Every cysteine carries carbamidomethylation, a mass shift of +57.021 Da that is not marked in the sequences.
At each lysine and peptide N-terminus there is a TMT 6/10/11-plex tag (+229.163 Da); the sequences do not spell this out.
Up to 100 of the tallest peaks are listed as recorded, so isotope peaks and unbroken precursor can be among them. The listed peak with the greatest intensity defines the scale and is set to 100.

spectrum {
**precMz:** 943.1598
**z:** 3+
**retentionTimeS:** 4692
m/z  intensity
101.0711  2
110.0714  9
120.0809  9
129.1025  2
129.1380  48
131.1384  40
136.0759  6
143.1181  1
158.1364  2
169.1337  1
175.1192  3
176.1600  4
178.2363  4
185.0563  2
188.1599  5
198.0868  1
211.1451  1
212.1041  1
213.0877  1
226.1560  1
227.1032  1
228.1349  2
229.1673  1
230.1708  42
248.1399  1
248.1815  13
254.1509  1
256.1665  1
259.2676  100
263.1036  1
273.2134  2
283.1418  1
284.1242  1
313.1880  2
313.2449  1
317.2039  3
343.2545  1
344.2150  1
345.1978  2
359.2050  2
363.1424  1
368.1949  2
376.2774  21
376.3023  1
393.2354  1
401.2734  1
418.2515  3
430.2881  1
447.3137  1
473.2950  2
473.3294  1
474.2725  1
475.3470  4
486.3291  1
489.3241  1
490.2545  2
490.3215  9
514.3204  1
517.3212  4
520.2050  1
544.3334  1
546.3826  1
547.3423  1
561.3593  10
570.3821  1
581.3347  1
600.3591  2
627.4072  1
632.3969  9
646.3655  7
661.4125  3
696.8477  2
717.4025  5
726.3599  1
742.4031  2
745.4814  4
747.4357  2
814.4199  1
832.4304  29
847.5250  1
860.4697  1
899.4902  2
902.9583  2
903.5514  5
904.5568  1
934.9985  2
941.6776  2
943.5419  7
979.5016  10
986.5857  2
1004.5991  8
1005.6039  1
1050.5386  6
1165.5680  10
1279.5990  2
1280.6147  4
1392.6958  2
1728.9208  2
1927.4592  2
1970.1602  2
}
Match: STVEADFAN[+0.9840]NLGGM[+15.9949]GITGTLAANK, probability 95%
Theoretical neutral mass: 2826.4475 Da
Mass error: +3.6 ppm
Explained intensity: 55%
Backbone bonds with an ion: 18 of 23
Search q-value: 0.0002
Protein match: 3D-(3,5/4)-trihydroxycyclohexane-1,2-dione hydrolase (iolD, P42415)
Position in protein: 269-292
Observed mass: 2826.458 Da
Residues the ladder does not order: G12-I16, G18-T19
Ions assigned: {"376.2774": "y1 +K", "490.3215": "y2 +N", "561.3593": "y3 +A", "632.3969": "y4 +A", "745.4814": "y5 +L", "903.5514": "y7 +GT", "1004.5991": "y8 +T", "317.2039": "b1 +S", "418.2515": "b2 +T", "517.3212": "b3 +V", "646.3655": "b4 +E", "717.4025": "b5 +A", "832.4304": "b6 +D", "979.5016": "b7 +F", "1050.5386": "b8 +A", "1165.5680": "b9 +N[+0.9840]", "1279.5990": "b10 +N", "1392.6958": "b11 +L", "473.2950": "y2-NH3", "544.3334": "y3-NH3", "986.5857": "y8-H2O", "814.4199": "b6-H2O", "489.3241": "a3", "228.1349": "int. LGG", "256.1665": "int. LAA", "120.0809": "Imm-F", "230.1708": "whole tag", "129.1380": "reporter ion", "131.1384": "reporter ion", "904.5568": "y7 isotope", "1005.6039": "y8 isotope"}

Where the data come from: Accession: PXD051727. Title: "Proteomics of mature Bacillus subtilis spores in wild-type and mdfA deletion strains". This sample is of Bacillus subtilis PY79 origin. Sample details: strain: PY79; material: mature spores; extract: high pH reversed-phase peptide fraction; fraction: 4. The proteins were cleaved with trypsin. Analysis was carried out on Orbitrap Fusion.